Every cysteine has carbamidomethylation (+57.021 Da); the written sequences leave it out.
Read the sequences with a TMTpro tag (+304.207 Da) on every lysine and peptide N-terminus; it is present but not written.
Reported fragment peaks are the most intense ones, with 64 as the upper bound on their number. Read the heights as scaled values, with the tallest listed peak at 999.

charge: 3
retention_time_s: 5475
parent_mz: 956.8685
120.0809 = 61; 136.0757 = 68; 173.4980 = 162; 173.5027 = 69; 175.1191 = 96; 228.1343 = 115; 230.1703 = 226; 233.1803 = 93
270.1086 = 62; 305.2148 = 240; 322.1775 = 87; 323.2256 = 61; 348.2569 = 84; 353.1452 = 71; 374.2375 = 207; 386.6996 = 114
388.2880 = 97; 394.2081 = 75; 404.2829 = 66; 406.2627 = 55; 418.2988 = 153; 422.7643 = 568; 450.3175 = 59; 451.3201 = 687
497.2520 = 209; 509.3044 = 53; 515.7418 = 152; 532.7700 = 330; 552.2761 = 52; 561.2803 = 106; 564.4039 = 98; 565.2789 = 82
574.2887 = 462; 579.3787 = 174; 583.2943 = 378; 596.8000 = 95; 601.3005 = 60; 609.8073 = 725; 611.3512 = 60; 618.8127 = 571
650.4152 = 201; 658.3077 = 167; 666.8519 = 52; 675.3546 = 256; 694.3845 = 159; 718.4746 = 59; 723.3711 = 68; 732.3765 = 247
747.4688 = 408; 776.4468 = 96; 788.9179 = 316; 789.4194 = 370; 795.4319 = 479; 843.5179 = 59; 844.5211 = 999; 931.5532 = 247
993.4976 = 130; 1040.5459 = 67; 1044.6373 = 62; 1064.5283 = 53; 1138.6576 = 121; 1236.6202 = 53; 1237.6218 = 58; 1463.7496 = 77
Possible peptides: {"GFGGAM(+15.99)TDATALNILALSPPAQK": "good"}
PTMs: oxidation on M6
Molecular formula: C115[13C]14H212N28[15N]4O38S
Bonds covered: 9 of 22
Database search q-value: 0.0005
Protein's organism: Rattus norvegicus
Ions assigned:
y1	451.32
y2	579.38
y3	650.42
y4	747.47
y4++	374.24
y5	844.52
y5++	422.76
y6	931.55
y7	1044.64
b2	509.30
b5	694.38
b8-CH4SO	993.50
b9-CH4SO	1064.53
b11-CH4SO	1236.62
b13-CH4SO	1463.75
internal-PPAQ	394.21
Imm-F	120.08
cleaved tag	305.21
b11-CH4SO isotope	1237.62

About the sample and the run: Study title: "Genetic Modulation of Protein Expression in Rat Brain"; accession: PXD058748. organism=Rattus norvegicus. Recorded for this sample: material: whole brain. Protease for the digest: trypsin. The instrument was Orbitrap Fusion, and the fragmentation method was HCD.